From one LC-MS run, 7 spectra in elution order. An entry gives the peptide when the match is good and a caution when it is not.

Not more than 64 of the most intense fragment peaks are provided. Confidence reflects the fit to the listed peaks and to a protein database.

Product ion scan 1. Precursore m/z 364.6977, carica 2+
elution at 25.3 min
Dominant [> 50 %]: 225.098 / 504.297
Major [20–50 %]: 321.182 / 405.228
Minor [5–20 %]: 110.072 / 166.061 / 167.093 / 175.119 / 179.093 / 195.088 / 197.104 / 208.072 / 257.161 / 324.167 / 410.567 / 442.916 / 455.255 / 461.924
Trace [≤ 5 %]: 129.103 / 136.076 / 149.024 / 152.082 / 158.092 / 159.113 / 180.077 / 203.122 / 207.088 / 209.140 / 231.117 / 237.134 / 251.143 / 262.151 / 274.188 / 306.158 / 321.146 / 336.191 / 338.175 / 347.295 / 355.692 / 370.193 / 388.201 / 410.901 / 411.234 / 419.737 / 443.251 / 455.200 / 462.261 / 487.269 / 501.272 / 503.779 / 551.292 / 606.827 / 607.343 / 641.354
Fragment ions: 175.12 y1, 274.19 y2, 405.23 y3, 504.30 y4, 641.35 y5, 321.18 y5^2+, 225.10 b2, 324.17 b3, 158.09 y1-NH3, 257.16 y2-NH3, 388.20 y3-NH3, 487.27 y4-NH3, 207.09 b2-H2O, 306.16 b3-H2O, 197.10 a2, 355.69 prec-H2O^2+, 203.12 VM-CO internal, 209.14 HV-CO internal, 231.12 VM internal, 237.13 HV internal, 110.07 imm(H)
Best match: SHVMVR
Chance of being right: 0.99
Elemental formula: C30H53N11O8S
Precursor error: +1.3 ppm
Bonds covered: 5 of 5
Neutral mass: 727.381 Da
Stretches of unproven order: none

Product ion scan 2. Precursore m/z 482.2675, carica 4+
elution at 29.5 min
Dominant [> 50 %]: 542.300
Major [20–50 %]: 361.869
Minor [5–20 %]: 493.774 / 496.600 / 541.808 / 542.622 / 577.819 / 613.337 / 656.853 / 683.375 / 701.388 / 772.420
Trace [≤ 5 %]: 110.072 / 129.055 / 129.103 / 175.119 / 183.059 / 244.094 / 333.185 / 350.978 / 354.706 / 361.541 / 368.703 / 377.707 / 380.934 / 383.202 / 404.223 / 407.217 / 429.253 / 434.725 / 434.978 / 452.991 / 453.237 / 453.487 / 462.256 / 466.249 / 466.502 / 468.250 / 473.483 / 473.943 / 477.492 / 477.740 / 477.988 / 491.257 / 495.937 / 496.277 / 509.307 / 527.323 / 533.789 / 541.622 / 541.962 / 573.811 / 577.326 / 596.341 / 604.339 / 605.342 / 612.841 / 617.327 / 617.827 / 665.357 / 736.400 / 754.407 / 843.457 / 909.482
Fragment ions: 175.12 y1, 404.22 y3, 491.26 y4, 604.34 y5, 429.25 y7^2+, 493.77 y8^2+, 542.30 y9^2+, 361.87 y9^3+, 577.82 y10^2+, 656.85 y12^2+, 527.32 b5, 701.39 b7, 772.42 b8, 843.46 b9, 613.34 b12^2+, 541.96 b16^3+, 533.79 y9-NH3^2+, 509.31 b5-H2O, 596.34 b6-H2O, 683.38 b7-H2O, 754.41 b8-H2O, 377.71 b8-H2O^2+, 383.20 PQ[Deamidated]R internal
Best match: KPLTSSSAAPQ[Deamidated]RPISTQR
Chance of being right: 0.99
Elemental formula: C81H140N26O28
Precursor error: +4.1 ppm
Bonds covered: 13 of 17
Neutral mass: 1925.041 Da
Stretches of unproven order: K1-S5

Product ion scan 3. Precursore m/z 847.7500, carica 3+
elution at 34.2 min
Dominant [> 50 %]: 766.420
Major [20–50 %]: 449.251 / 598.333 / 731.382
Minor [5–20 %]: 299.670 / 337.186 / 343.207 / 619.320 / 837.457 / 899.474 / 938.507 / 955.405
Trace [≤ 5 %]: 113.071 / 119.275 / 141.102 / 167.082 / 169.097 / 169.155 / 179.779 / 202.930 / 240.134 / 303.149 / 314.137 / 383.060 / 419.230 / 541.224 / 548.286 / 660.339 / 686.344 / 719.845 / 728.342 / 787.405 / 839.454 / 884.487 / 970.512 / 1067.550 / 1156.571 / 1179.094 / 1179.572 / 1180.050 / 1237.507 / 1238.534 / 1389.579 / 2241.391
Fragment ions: 343.21 y3, 598.33 y6, 299.67 y6^2+, 766.42 y8, 837.46 y9, 419.23 y9^2+, 938.51 y10, 1067.55 y11, 1179.09 y25^2+, 167.08 b2-H2O, 141.10 AP-CO internal, 169.10 AP internal, 240.13 APA internal, 337.19 APPA internal, 541.22 PAAGED internal, 548.29 PPAPNA internal
Best match: [Acetyl]-AAPPAPNAPAAGEDTTETAPAPGTPAR
Chance of being right: 0.90
Elemental formula: C108H169N31O40
Precursor error: +5.5 ppm
Bonds covered: 7 of 26
Neutral mass: 2540.228 Da
Stretches of unproven order: A1-A2, P3-T16, P20-A21, P22-T24, P25-R27

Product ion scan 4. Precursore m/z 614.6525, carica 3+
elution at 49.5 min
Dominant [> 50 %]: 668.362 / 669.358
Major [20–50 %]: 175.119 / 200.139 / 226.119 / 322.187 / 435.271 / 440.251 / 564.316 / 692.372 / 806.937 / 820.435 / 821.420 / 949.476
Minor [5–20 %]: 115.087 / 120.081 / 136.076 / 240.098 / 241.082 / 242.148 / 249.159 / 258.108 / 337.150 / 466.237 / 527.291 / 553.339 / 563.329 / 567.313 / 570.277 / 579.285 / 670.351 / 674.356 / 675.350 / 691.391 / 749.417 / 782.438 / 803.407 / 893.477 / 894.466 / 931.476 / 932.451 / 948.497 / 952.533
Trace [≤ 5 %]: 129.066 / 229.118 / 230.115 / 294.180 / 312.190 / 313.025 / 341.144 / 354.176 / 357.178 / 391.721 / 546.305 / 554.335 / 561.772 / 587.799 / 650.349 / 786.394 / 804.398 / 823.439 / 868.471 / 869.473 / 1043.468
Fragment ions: 175.12 y1, 322.19 y2, 435.27 y3, 564.32 y4, 692.37 y5, 821.42 y6, 949.48 y7, 587.80 y9^2+, 312.19 b3, 440.25 b4, 553.34 b5, 668.36 b6, 893.48 b8, 546.31 y4-H2O, 675.35 y5-NH3, 803.41 y6-H2O, 804.40 y6-NH3, 931.48 y7-H2O, 932.45 y7-NH3, 466.24 y7-H2O^2+, 579.29 y9-NH3^2+, 294.18 b3-H2O, 650.35 b6-H2O, 226.12 PQ internal, 229.12 LD internal, 230.12 QE-CO internal, 240.10 QE-H2O internal, 242.15 LQ internal, 258.11 QE internal, 341.14 DPQ internal, 354.18 PQQ internal, 357.18 QLD internal, 567.31 PLQLD internal, 120.08 imm(F)
Best match: TPLQLDPQQEQQ[Deamidated]LFR
Chance of being right: 0.70
Competing matches: TPLQLDPQQEQ[Deamidated]QLFR (prob. 0.25)
Neutral mass: 1840.936 Da

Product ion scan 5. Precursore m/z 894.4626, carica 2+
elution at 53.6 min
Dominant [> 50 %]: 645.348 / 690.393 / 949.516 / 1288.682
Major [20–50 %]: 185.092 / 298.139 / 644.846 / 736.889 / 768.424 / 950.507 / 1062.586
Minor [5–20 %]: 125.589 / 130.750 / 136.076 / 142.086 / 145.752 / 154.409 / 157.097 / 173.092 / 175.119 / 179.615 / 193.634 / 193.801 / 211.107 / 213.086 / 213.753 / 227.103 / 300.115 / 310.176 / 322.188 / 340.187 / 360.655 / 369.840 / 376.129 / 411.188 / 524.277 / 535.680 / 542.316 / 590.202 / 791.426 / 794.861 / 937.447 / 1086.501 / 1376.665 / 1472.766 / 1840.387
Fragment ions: 175.12 y1, 322.19 y2, 690.39 y6, 791.43 y7, 949.52 y9, 1062.59 y10, 1288.68 y12, 644.85 y12^2+, 1472.77 y14, 736.89 y14^2+, 142.09 b1, 211.11 b2-H2O, 298.14 b3-H2O, 157.10 SP-CO internal, 185.09 SP internal, 227.10 PE internal, 340.19 PEL internal, 411.19 PSPE internal, 645.35 y12^2+ 13C
Best match: [Acetyl]-VSSPSPELGTTPASIFR
Chance of being right: 0.99
Elemental formula: C79H126N20O27
Precursor error: +0.3 ppm
Bonds covered: 9 of 16
Neutral mass: 1786.911 Da
Stretches of unproven order: P4-S5, P6-E7, G9-T10, P12-I15

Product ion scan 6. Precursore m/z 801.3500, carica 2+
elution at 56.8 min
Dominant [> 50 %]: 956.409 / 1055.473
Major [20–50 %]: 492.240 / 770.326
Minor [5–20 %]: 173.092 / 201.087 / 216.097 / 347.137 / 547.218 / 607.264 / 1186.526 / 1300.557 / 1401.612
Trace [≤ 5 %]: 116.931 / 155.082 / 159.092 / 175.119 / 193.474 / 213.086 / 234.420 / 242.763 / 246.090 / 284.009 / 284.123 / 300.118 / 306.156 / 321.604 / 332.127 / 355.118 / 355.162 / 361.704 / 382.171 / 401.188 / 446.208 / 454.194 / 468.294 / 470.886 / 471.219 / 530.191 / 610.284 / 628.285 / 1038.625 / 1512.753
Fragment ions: 175.12 y1, 306.16 y2, 492.24 y3, 607.26 y4, 770.33 y5, 956.41 y6, 1055.47 y7, 1186.53 y8, 1300.56 y9, 1401.61 y10, 201.09 b2, 547.22 b5, 284.12 b3-H2O, 530.19 b5-NH3, 628.29 b6-H2O, 173.09 a2, 216.10 TN internal, 246.09 NM internal, 347.14 TNM internal, 446.21 TNMV internal, 159.09 imm(W)
Best match: AETNMVWYDWMR
Chance of being right: 0.99
Elemental formula: C72H100N18O20S2
Precursor error: +3.2 ppm
Bonds covered: 10 of 11
Neutral mass: 1600.685 Da
Stretches of unproven order: A1-E2

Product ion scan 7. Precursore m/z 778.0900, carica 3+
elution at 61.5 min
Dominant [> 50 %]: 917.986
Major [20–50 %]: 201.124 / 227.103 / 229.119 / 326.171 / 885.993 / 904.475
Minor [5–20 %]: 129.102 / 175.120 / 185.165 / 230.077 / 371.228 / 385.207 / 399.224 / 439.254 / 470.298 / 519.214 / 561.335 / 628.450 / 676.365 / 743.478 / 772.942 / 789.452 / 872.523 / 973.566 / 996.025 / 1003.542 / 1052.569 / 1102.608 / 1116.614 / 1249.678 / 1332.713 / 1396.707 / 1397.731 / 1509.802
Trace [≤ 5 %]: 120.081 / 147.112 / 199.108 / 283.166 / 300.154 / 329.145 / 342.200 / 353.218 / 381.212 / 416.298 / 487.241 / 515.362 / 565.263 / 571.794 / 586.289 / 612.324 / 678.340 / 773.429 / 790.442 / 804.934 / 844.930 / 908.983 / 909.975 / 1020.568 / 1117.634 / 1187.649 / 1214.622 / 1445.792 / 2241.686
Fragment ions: 147.11 y1, 416.30 y3, 515.36 y4, 628.45 y5, 743.48 y6, 872.52 y7, 973.57 y8, 1102.61 y9, 1249.68 y10, 1396.71 y11, 1509.80 y12, 804.93 y13^2+, 917.99 y15^2+, 996.03 y17^2+, 1052.57 y18^2+, 229.12 b2, 342.20 b3, 399.22 b4, 129.10 y1-H2O, 1332.71 y11-CH4SO, 1445.79 y12-CH4SO, 772.94 y13-CH4SO^2+, 908.98 y15-H2O^2+, 1020.57 y18-CH4SO^2+, 381.21 b4-H2O, 201.12 a2, 371.23 a4, 199.11 PE-CO internal, 227.10 PE internal, 300.15 ELG internal, 326.17 VPE internal, 439.25 PEVL internal, 586.29 PEVLM[Oxidation] internal, 120.08 imm(F)
Best match: VELGVPEVLM[Oxidation]FETEDLVLRK
Chance of being right: 0.99
Elemental formula: C105H174N24O33S
Precursor error: +3.7 ppm
Bonds covered: 16 of 19
Neutral mass: 2331.248 Da
Stretches of unproven order: V1-E2, P6-E7, L18-R19

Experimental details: Taxonomy: Homo sapiens. Proteolysis was carried out with trypsin. The experiment used HCD for fragmentation.